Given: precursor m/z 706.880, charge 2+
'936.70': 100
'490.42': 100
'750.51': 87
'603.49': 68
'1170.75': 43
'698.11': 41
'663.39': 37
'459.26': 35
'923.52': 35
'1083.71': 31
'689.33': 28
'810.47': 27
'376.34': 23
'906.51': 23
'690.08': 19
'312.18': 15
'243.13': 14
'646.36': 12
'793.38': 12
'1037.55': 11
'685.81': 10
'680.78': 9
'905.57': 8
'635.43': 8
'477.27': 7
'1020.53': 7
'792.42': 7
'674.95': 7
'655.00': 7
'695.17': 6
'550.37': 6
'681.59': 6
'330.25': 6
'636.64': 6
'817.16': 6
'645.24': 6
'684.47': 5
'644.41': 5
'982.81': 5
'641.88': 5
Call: NQSFWFINK(+229.16)
Confidence: 99%
Theoretical neutral mass: 1411.7451 Da
Matched intensity: 85%
Backbone bonds with an ion: 7 of 8
Marked peaks:
'936.70': 100 = y(5)
'490.42': 100 = y(2)
'750.51': 87 = y(4)
'603.49': 68 = y(3)
'1170.75': 43 = y(7)
'698.11': 41 = p-18(2+)
'663.39': 37 = b(5)
'459.26': 35 = b(4)-18
'923.52': 35 = b(7)
'1083.71': 31 = y(6)
'689.33': 28 = unassigned
'810.47': 27 = b(6)
'376.34': 23 = y(1)
'906.51': 23 = b(7)-17
'690.08': 19 = unassigned
'312.18': 15 = b(3)-18
'243.13': 14 = b(2)
'646.36': 12 = b(5)-17
'793.38': 12 = b(6)-17
'1037.55': 11 = b(8)
'685.81': 10 = unassigned
'680.78': 9 = unassigned
'905.57': 8 = b(7)-18
'635.43': 8 = a(5)
'477.27': 7 = b(4)
'1020.53': 7 = b(8)-17
'792.42': 7 = b(6)-18
'674.95': 7 = unassigned
'655.00': 7 = unassigned
'695.17': 6 = unassigned
'550.37': 6 = unassigned
'681.59': 6 = unassigned
'330.25': 6 = b(3)
'636.64': 6 = unassigned
'817.16': 6 = unassigned
'645.24': 6 = b(5)-18
'684.47': 5 = unassigned
'644.41': 5 = unassigned
'982.81': 5 = unassigned
'641.88': 5 = unassigned

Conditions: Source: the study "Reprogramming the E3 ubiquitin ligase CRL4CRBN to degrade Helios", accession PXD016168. Species sampled: Homo sapiens. Recorded for this sample: run type: fraction series; strain: Jurkat; material: cells; health: T-cell acute lymphoblastic leukemia cell line; time: 4 hours; tmt channels: vehicle (DMSO) x3, ALV1 1 µM, ALV2 1 µM; fraction: 20. Proteins were proteolysed with trypsin. MS instrument: Orbitrap Fusion Lumos | fragmentation: CID. Fragment masses are of low resolution, good to about 0.5 m/z.